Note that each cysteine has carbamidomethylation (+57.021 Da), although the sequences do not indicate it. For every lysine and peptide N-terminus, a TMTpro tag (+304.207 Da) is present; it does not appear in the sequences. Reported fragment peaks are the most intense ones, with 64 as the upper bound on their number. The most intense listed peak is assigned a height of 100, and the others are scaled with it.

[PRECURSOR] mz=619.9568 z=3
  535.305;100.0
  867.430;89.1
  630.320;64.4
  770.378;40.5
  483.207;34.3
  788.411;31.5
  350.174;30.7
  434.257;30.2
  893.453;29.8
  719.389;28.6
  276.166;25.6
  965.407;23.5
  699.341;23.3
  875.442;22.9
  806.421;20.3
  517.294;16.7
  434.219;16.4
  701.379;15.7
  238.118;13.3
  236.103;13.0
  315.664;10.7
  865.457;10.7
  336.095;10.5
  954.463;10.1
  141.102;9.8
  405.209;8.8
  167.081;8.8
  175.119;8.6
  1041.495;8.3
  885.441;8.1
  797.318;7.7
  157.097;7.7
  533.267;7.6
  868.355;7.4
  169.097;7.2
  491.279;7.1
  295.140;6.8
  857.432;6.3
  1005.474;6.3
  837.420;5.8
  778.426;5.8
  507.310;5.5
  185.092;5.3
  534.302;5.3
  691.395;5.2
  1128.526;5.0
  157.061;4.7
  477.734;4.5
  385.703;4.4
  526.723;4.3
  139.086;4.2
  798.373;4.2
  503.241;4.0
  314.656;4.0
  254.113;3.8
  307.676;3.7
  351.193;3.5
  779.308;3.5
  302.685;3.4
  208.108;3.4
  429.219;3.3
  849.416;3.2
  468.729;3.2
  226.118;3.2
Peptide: ETPSSSPAS[+79.9663]PQETR, firm, 99%
Mods: phosphorylation on S9
Chemical formula: C67[13C]7H122N19[15N]2O32P
Precursor mass error: +0.4 ppm
Explained intensity: 87%
Cleavages seen: 12 of 13
Protein: Sorbin and SH3 domain-containing protein 1 (SORBS1, Q9BX66)
Location: 81-94
Organism: Homo sapiens
Ions assigned: 535.31 = b2, 867.43 = y8-H3PO4, 630.32 = y5, 770.38 = y7-H3PO4, 483.21 = y8++, 788.41 = b5-H2O, 350.17 = y6-H3PO4++, 434.26 = b1, 893.45 = b6, 719.39 = b4, 276.17 = y2, 965.41 = y8, 699.34 = y6-H3PO4, 875.44 = b6-H2O, 806.42 = b5, 517.29 = b2-H2O, 434.22 = y8-H3PO4++, 701.38 = b4-H2O, 315.66 = y5++, 865.46 = a6, 336.10 = internal-PAS[+79.9663], 954.46 = y9-H3PO4, 141.10 = internal-PA-CO, 405.21 = y3, 167.08 = internal-PS-H2O, 175.12 = y1, 1041.50 = y10-H3PO4, 797.32 = y6, 157.10 = internal-PS-CO, 533.27 = y4, 868.36 = y7, 169.10 = internal-PA, 778.43 = a5, 507.31 = a2, 185.09 = internal-PS, 691.40 = a4, 1128.53 = y11-H3PO4, 477.73 = y9-H3PO4++, 526.72 = y9++, 779.31 = y6-H2O, 226.12 = internal-PQ

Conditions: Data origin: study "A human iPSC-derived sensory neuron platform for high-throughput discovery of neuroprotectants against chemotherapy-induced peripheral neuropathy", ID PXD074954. The sample material stems from Homo sapiens. Recorded for this sample: run type: fraction series; extract: Fe-NTA phosphopeptide enrichment; fraction: 17. For digestion, trypsin was used. Measured on Orbitrap Ascend (HCD).